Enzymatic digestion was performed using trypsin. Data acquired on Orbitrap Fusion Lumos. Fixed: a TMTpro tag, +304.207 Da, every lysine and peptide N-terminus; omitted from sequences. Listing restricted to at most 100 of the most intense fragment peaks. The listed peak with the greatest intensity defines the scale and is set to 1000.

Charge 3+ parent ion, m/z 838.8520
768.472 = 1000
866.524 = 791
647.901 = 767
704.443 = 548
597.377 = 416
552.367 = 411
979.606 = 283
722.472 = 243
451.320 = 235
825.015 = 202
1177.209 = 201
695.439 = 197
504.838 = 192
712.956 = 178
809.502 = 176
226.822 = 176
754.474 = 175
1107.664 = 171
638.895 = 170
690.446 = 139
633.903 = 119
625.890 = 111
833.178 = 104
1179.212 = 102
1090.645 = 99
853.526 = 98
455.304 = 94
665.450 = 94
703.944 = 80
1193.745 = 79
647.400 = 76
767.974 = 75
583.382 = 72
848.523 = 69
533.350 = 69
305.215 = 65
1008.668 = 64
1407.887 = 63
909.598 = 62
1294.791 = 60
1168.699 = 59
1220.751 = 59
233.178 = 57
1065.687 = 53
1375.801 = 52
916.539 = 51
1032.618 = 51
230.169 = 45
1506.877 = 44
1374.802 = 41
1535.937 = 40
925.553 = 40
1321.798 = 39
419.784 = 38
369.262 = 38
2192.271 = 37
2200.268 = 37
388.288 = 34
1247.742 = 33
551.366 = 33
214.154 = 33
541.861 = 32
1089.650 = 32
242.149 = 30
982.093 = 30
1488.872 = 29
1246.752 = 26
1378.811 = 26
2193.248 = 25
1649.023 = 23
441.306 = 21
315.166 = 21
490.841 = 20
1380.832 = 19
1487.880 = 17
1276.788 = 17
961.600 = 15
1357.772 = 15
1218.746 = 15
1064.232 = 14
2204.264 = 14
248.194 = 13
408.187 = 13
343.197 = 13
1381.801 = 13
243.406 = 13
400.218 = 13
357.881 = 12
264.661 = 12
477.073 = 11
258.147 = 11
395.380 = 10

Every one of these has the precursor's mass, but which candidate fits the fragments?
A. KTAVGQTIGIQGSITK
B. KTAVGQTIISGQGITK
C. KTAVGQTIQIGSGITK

C
Matching b and y ions: 26 for A, 25 for B and 33 for C.

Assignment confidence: high
Fragment ions:
214.15,int. IQ-CO
242.15,int. IQ
305.22,tag ion
315.17,int. IGSG
343.20,int. QTI
369.26,b1^2+
400.22,int. GQTI
419.78,b2^2+
451.32,y1
455.30,b3^2+
504.84,b4^2+
533.35,b5^2+
552.37,y2
597.38,b6^2+
638.90,b7-H2O^2+
647.90,b7^2+
665.45,y3
695.44,b8-H2O^2+
704.44,b8^2+
722.47,y4
768.47,b9^2+
809.50,y5
825.02,b10^2+
833.18,precursor-NH3^3+
853.53,b11^2+
866.52,y6
909.60,b3
916.54,b13-H2O^2+
925.55,b13^2+
961.60,y7-H2O
979.61,y7
982.09,b14^2+
1008.67,b4
1032.62,b15^2+
1065.69,b5
1089.65,y8-H2O
1090.65,y8-NH3
1107.66,y8
1193.75,b6
1220.75,y9
1276.79,b7-H2O
1294.79,b7
1321.80,y10
1407.89,b8
1488.87,y12-H2O
1506.88,y12
1535.94,b9
1649.02,b10